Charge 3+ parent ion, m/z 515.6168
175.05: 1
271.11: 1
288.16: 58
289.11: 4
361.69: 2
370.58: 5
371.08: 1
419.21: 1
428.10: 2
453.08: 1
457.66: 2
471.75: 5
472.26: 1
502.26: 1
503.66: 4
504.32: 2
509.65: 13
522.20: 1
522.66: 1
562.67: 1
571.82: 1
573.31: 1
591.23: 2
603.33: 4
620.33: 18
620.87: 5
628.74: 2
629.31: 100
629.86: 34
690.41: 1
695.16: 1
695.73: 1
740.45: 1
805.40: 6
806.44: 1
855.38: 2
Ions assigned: 288.16 y2; 370.58 y6++; 471.75 b7++; 509.65 precursor-H2O+++; 591.23 b4; 603.33 y5; 620.33 b10-H2O++; 629.31 b10++; 805.40 b6; 806.44 b6 iso1; 855.38 y7
Candidates, best first:
#1 [TMTpro]-AGASVDHTVDLR: very strong, 99%
PTMs: a TMTpro tag on the N-terminus
Monoisotopic mass: 1543.8279 Da
Precursor error: +0.4 ppm
Cleavages seen: 5 of 11
Order not shown by the fragments: A1-S4, T8-D10, L11-R12

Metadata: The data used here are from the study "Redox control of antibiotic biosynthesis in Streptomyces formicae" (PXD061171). The sample originates from Streptomyces formicae. Recorded for this sample: material: whole-cell biomass; medium: SFM agar; time: 5 days growth. The peptides come from proteins digested with trypsin. Fragment spectra were generated by CID and measured on Orbitrap Eclipse. Fragments were measured at unit resolution, so match them within 0.5 m/z.